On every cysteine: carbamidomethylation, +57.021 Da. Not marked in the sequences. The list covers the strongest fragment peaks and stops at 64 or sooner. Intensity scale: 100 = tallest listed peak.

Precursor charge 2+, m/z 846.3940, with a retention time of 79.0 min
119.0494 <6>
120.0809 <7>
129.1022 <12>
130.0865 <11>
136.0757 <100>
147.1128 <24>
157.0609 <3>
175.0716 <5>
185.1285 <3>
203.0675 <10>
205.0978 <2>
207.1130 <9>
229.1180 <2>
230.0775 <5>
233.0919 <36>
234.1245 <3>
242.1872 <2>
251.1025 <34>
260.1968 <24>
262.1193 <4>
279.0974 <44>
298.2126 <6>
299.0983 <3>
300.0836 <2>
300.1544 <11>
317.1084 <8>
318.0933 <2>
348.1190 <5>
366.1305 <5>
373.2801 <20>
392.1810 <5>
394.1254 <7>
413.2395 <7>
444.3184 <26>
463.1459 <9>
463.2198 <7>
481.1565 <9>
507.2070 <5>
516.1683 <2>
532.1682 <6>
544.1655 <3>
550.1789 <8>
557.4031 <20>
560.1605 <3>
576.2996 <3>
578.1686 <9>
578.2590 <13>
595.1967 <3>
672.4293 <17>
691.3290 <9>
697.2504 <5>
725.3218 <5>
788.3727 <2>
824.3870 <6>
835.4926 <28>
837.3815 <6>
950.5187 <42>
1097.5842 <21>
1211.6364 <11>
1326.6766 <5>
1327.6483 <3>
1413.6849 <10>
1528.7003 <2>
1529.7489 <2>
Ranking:
* YDSDNFDYDLALLK (very strong)
PTMs: none | Chemical formula: C77H110N16O27 | Matched intensity: 82% | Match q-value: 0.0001 | Organism: Dreissena polymorpha | Stretches of unproven order: none
Labelled peaks: 136.0757 is imm. Y; 279.0974 is b2; 950.5187 is y8; 251.1025 is a2; 835.4926 is y7; 444.3184 is y4; 260.1968 is y2; 147.1128 is y1; 1097.5842 is y9; 373.2801 is y3; 557.4031 is y5; 672.4293 is y6; 129.1022 is y1-H2O; 1211.6364 is y10; 300.1544 is internal-DLA; 130.0865 is y1-NH3; 203.0675 is internal-DS; 1413.6849 is y12; 481.1565 is b4; 463.1459 is b4-H2O; 578.1686 is b5-NH3; 317.1084 is internal-SDN; 120.0809 is imm. F; 413.2395 is internal-DLAL; 394.1254 is internal-DYD; 463.2198 is internal-YDLA; 837.3815 is parent-H2O^2+; 298.2126 is internal-LAL; 366.1305 is b3; 507.2070 is internal-DYDL; 230.0775 is internal-DN; 348.1190 is b3-H2O; 392.1810 is internal-YDL; 175.0716 is internal-DS-CO; 262.1193 is internal-NF; 234.1245 is internal-NF-CO; 299.0983 is internal-SDN-H2O; 185.1285 is internal-LA; 595.1967 is b5; 242.1872 is y2-H2O; 1528.7003 is y13; 229.1180 is internal-DL; 300.0836 is internal-DSD-H2O; 318.0933 is internal-DSD

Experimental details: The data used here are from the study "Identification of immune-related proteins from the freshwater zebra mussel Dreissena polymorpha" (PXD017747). The sample analysed here came from Dreissena polymorpha. Protease used: trypsin. Instrument of acquisition: Q Exactive HF.